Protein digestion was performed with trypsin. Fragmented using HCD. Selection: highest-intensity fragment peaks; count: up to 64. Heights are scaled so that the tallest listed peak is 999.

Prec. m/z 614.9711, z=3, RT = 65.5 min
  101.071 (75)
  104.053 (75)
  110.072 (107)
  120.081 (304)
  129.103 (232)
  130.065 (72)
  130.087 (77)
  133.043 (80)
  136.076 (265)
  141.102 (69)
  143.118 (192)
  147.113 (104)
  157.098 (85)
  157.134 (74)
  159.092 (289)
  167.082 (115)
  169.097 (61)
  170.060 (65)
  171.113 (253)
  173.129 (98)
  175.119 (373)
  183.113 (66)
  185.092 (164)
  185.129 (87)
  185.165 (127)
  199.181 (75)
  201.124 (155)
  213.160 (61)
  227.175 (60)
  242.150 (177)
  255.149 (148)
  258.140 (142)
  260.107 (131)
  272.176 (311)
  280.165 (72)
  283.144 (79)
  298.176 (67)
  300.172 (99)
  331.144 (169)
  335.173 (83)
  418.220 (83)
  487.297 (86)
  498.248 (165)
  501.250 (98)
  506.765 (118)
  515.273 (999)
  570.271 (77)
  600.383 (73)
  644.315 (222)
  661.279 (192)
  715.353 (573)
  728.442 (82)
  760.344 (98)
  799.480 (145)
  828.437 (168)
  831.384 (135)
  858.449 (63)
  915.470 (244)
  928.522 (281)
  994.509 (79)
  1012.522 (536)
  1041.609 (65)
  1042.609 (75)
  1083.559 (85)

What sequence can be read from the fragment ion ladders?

Taking the precursor at m/z 614.9711 with its charge of 3+, we get a neutral mass of 1841.891 Da.

Take water plus a proton (19.018) as the start and read the y series from the C-terminus:
y1 175.119: +156.101 = R
y3 418.220: +243.101 = possibly D + Q, or E + N, or G + W
y4 515.273: +97.053 = P
y5 644.315: +129.042 = E
y6 715.353: +71.038 = A
y7 828.437: +113.084 = L/I
y8 915.470: +87.033 = S
y9 1012.522: +97.052 = P
y10 1083.559: +71.037 = A
From the last y ion to the whole peptide (MH+): 759.34 = an open gap

From a start of one proton (1.007), the b ions read from the N-terminal end:
b2 171.113: +170.106 = possibly A + V, or G + L/I
b3 242.150: +71.037 = A
b5 501.250: +259.100 = possibly C(+57.02) + V, or M + Q
b6 661.279: +160.029 = C(+57.02)
b7 760.344: +99.065 = V
b8 831.384: +71.040 = A

Reading, N- to C-terminus: [170.106 Da]A[259.100 Da]C(cam)VAPSLAEP[243.101 Da]R (unresolved stretches are given as masses). I and L are not distinguished.

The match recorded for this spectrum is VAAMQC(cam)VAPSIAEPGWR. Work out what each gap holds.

VA weighs 170.106, for the gap of 170.106.
MQ weighs 259.099, for the gap of 259.100.
GW weighs 243.101, for the gap of 243.101.
The whole peptide comes to 1841.892 Da, against 1841.891 measured.

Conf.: 99%
Fragment annotation: imm Q 101.071, imm M 104.053, imm C(cam) 133.043, internal AP-CO 141.102, a2 143.118, internal PS-CO 157.098, internal IA-CO 157.134, imm W 159.092, internal PS-H2O 167.082, internal AP 169.097, b2 171.113, internal SI-CO 173.129, y1 175.119, internal SI-H2O 183.113, internal PS 185.092, internal IA 185.129, internal SI 201.124, b3 242.150, y4²⁺ 258.140, internal MQ 260.107, internal PSI-H2O 280.165, internal PSI 298.176, internal AMQ 331.144, y3 418.220, y4-NH3 498.248, b5 501.250, y9²⁺ 506.765, y4 515.273, y5 644.315, b6 661.279, y6 715.353, b7 760.344, y7 828.437, b8 831.384, y8 915.470, y9-H2O 994.509, y9 1012.522, y10 1083.559